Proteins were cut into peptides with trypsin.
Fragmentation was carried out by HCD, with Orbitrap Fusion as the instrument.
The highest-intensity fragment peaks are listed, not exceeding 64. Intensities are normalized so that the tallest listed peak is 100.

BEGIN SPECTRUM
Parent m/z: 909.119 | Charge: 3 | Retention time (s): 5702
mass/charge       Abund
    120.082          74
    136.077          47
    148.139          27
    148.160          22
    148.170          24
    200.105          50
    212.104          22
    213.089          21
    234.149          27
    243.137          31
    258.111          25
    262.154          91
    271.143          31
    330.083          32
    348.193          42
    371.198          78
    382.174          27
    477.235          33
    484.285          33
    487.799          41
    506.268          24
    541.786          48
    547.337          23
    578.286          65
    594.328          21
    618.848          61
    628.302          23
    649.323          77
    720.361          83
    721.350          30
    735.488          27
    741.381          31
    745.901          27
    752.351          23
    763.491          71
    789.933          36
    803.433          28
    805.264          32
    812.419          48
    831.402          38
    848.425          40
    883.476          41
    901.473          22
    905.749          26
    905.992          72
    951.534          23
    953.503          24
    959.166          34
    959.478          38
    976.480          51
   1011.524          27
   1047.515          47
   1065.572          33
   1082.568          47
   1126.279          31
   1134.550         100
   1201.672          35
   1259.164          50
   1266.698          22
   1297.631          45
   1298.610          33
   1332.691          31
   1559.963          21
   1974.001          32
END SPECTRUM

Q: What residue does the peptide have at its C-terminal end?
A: Lysine, symbol K.

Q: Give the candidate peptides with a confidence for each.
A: LEQIEQAAQAFAQYSAQQAATENSK
Est. probability: 0.99

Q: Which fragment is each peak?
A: {"imm. F": 120.082, "imm. Y": 136.077, "internal QA": 200.105, "y2": 234.149, "b2": 243.137, "internal EQ": 258.111, "internal QAA": 271.143, "y3": 348.193, "b3": 371.198, "y4": 477.235, "b4": 484.285, "y5": 578.286, "y6": 649.323, "y7": 720.361, "b6": 741.381, "b7": 812.419, "y8-NH3": 831.402, "y8": 848.425, "y9": 976.480, "b9": 1011.524, "y10": 1047.515, "b10": 1082.568, "y11": 1134.550, "y24-H2O++": 1297.631}

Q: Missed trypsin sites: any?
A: Zero.